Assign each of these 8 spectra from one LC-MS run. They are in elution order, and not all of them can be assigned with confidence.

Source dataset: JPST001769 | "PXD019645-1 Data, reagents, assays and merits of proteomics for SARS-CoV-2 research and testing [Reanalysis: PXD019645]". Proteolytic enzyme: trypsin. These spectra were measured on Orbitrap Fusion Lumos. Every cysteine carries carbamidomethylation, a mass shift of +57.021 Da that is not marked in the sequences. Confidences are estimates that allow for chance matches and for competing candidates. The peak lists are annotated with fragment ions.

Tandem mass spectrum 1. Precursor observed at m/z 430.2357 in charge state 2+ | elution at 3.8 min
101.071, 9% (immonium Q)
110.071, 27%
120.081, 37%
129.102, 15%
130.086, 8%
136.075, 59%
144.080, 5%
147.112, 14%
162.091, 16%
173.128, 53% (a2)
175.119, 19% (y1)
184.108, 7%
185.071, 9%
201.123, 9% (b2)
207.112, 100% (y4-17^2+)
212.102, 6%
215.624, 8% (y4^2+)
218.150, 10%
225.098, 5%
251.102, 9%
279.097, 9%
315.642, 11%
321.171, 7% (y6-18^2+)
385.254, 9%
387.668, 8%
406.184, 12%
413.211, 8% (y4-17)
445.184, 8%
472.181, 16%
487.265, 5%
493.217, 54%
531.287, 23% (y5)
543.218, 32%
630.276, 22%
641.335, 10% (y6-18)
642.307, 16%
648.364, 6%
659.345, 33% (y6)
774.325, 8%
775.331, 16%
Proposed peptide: SLQTPSAR
Estimated confidence: moderate, 75%

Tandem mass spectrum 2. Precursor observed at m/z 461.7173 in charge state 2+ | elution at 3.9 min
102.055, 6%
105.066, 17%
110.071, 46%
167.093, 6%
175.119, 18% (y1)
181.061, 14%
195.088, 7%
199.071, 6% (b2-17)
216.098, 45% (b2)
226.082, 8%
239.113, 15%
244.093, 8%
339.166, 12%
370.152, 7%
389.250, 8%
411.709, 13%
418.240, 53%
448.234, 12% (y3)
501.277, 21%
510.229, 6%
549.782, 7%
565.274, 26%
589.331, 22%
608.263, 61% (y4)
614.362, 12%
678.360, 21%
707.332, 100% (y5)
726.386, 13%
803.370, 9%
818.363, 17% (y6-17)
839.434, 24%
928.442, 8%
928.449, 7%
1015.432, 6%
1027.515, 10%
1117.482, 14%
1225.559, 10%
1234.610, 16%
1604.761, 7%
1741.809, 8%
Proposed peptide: SQVCCLR
Estimated confidence: moderate, 80%

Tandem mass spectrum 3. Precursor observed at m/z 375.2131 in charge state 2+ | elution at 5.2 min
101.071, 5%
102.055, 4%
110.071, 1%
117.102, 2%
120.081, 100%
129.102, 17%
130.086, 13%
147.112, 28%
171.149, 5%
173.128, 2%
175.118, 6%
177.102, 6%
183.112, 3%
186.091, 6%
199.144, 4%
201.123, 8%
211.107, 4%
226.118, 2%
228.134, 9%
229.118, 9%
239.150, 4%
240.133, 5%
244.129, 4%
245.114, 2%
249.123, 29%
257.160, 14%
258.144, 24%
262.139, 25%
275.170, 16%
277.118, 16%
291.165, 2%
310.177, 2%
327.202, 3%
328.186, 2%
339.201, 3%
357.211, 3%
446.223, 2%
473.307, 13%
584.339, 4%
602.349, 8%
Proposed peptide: not identified

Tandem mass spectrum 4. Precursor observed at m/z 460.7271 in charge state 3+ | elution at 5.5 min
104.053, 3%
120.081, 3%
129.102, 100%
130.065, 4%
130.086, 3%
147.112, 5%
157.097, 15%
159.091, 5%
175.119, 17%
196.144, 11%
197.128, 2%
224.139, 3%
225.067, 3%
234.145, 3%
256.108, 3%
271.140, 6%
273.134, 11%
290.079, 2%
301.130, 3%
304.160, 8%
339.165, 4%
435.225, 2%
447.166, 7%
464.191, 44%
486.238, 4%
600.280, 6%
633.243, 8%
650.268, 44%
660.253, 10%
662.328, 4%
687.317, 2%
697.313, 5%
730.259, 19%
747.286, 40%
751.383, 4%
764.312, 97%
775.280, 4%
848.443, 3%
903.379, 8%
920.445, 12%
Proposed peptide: no confident match

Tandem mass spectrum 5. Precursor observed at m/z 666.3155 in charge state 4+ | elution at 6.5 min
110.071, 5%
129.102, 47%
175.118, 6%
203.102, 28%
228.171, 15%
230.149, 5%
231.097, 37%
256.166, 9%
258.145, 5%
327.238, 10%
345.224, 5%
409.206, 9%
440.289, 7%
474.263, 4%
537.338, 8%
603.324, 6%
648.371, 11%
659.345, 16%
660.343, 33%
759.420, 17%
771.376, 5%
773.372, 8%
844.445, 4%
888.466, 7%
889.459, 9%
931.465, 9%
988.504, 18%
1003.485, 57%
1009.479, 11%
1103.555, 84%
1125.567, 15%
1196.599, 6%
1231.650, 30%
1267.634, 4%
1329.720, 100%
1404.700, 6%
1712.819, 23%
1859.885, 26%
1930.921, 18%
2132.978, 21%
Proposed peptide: no reliable match

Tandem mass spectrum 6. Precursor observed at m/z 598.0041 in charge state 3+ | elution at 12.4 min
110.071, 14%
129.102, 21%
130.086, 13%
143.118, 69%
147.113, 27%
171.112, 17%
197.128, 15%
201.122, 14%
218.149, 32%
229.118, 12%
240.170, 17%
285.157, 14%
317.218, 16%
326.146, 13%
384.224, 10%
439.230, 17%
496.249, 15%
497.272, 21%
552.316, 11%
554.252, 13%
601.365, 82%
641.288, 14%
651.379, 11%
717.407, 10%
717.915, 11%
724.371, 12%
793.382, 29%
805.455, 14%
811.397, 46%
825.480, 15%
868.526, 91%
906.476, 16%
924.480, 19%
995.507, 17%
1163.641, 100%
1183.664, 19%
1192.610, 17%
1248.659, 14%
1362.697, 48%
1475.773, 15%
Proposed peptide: none found

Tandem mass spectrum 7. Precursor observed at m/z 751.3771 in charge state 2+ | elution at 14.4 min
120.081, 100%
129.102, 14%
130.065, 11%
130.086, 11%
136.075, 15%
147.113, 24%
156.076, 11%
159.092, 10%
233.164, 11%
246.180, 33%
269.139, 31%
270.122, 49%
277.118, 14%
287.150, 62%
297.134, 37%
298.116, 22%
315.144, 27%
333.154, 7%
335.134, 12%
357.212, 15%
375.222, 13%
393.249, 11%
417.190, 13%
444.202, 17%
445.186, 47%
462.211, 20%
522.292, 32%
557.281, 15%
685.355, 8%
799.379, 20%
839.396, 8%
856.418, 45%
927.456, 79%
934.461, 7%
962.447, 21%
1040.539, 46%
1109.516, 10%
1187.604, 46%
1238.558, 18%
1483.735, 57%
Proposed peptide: none found

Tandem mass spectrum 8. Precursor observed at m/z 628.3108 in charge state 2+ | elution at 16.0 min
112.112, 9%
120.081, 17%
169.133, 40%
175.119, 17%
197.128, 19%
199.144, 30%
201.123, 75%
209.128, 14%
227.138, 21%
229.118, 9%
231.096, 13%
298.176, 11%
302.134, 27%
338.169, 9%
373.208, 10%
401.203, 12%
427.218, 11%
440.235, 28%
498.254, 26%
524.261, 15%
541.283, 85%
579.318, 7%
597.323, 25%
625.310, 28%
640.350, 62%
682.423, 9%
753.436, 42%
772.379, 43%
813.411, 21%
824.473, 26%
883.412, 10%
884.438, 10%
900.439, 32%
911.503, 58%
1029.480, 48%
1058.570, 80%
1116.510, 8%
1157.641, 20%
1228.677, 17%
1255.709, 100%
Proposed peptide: unassigned